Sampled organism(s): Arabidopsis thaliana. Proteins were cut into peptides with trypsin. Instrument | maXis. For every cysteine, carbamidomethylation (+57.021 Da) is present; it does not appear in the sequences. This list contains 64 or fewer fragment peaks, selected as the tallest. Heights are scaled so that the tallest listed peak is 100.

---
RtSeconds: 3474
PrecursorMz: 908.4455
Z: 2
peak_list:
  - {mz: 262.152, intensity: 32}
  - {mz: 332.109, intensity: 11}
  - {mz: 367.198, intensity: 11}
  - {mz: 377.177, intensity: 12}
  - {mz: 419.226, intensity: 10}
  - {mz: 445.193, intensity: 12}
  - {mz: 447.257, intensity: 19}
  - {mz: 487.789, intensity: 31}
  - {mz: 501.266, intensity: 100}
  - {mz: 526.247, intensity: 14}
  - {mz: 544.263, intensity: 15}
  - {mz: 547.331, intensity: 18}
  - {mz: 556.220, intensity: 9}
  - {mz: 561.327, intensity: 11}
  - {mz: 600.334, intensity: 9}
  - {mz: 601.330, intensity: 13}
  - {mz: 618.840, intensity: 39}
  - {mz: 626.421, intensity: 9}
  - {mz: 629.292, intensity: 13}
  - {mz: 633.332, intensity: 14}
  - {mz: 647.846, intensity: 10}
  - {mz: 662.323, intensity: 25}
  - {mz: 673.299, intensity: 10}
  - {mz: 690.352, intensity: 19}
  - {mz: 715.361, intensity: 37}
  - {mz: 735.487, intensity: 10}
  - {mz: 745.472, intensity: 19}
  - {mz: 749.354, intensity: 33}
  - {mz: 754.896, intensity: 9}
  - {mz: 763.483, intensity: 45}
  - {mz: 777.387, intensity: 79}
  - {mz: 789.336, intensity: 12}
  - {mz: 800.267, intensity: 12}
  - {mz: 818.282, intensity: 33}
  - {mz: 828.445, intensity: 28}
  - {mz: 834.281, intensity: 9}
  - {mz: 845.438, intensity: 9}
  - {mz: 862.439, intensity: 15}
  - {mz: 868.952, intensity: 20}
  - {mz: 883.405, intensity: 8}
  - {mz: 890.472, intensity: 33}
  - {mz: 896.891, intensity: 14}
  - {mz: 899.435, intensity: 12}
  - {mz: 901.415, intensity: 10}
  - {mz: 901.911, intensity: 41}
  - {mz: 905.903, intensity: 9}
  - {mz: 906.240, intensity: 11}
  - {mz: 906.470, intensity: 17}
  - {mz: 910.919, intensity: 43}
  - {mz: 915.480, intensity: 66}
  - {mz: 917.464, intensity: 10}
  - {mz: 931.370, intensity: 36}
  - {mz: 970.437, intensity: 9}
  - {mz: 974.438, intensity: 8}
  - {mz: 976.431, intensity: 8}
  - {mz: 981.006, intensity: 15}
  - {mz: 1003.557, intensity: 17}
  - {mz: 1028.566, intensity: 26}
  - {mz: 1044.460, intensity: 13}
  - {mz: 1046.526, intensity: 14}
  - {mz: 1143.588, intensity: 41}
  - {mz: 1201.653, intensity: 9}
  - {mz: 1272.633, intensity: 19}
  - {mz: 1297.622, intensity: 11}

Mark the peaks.
501.266: y(5)+, 600.334: y(6)+, 715.361: y(7)+, 828.445: y(8)+, 915.480: y(9)+, 1028.566: y(10)+, 1143.588: y(11)+, 1272.633: y(12)+, 544.263: b(5)+, 673.299: b(6)+, 901.415: b(8)+, 526.247: b(5)-H2O+, 883.405: b(8)-H2O+, 970.437: b(9)-H2O+, 1297.622: b(12)-H2O+, 899.435: p-H2O++, 332.109: internal-DES, 445.193: internal-DESL

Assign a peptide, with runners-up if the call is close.
VDESLEDLSLDVPDAAK
Assignment confidence: high, 99%
Alternative assignments: -

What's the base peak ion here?
You are looking at y(5)+ at m/z 501.266, which corresponds to the last 5 residues (PDAAK), charge 1+.

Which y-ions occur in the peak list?
y5, y6, y7, y8, y9, y10, y11 and y12.

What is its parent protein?
MA3 DOMAIN-CONTAINING TRANSLATION REGULATORY FACTOR 2 (MRF2, O80548), residues 640 to 656; number of other genes with the same peptide: 2.